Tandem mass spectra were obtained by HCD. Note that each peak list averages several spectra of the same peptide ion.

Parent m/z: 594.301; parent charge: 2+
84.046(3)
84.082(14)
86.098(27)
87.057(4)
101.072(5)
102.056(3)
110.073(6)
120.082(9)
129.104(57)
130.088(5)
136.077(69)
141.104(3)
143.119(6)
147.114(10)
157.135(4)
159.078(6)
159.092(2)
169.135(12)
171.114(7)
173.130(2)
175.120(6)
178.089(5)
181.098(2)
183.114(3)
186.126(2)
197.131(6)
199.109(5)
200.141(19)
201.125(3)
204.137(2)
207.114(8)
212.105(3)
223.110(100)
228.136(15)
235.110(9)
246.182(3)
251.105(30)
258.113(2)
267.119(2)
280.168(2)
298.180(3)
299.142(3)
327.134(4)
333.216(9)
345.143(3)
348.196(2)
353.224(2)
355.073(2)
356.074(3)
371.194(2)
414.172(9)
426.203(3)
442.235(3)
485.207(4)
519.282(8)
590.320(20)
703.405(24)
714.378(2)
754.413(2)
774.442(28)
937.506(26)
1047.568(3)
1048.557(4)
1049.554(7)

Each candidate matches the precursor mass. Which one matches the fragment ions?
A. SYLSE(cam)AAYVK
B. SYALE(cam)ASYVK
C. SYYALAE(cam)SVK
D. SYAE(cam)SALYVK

Select C (SYYALAE(cam)SVK).

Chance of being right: 99%
What each peak is:
m/z 84.082: imm. K-NH3
m/z 86.098: imm. L/I
m/z 129.104: y1-H2O
m/z 130.088: y1-NH3
m/z 136.077: imm. Y
m/z 147.114: y1
m/z 207.114: YA-CO internal
m/z 223.110: a2
m/z 235.110: YA internal
m/z 246.182: y2
m/z 251.105: b2
m/z 258.113: AE(cam) internal
m/z 299.142: YY-CO internal
m/z 327.134: YY internal
m/z 333.216: y3
m/z 345.143: AE(cam)S internal
m/z 348.196: YAL internal
m/z 371.194: LAE(cam) internal
m/z 414.172: b3
m/z 442.235: ALAE(cam) internal
m/z 485.207: b4
m/z 519.282: y4
m/z 590.320: y5
m/z 703.405: y6
m/z 774.442: y7
m/z 937.506: y8